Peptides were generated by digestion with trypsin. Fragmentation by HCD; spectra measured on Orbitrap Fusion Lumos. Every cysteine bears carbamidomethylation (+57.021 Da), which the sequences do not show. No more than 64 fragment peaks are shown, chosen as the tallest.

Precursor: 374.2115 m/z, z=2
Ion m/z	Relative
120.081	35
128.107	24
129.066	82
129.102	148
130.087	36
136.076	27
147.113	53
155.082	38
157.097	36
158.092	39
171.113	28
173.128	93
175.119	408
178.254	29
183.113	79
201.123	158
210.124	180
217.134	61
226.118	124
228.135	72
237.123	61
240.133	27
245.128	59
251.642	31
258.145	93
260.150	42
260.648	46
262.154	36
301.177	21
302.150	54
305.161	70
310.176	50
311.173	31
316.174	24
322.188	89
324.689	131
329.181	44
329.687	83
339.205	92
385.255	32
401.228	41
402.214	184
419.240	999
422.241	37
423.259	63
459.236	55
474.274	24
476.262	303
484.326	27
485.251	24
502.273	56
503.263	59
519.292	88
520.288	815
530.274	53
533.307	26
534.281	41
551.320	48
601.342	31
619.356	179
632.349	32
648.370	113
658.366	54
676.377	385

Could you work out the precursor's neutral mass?
In daltons, 746.408, from (m/z − 1.00728) × 2.

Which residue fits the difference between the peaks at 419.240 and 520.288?
The gap amounts to 101.048; the matching residue is threonine (T) at residue mass 101.048.

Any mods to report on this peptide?
Negative.

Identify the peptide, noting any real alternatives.
AGVTPFR
Confidence: almost certain

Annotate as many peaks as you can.
120.081	F immonium
129.066	b2+
129.102	internal-GV-CO
157.097	internal-GV
158.092	y1-NH3+
173.128	internal-VT-CO
175.119	y1+
183.113	internal-VT-H2O
201.123	internal-VT
210.124	b3-H2O+
217.134	internal-PF-CO
228.135	b3+
240.133	internal-GVT-H2O
245.128	internal-PF
251.642	y4-H2O++
258.145	internal-GVT
260.648	y4++
301.177	y5-H2O++
305.161	y2-NH3+
311.173	b4-H2O+
322.188	y2+
329.181	b4+
329.687	y6-H2O++
401.228	y3-H2O+
402.214	y3-NH3+
419.240	y3+
502.273	y4-H2O+
503.263	y4-NH3+
520.288	y4+
601.342	y5-H2O+
619.356	y5+
658.366	y6-H2O+
676.377	y6+

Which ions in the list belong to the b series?
b2, b3 and b4.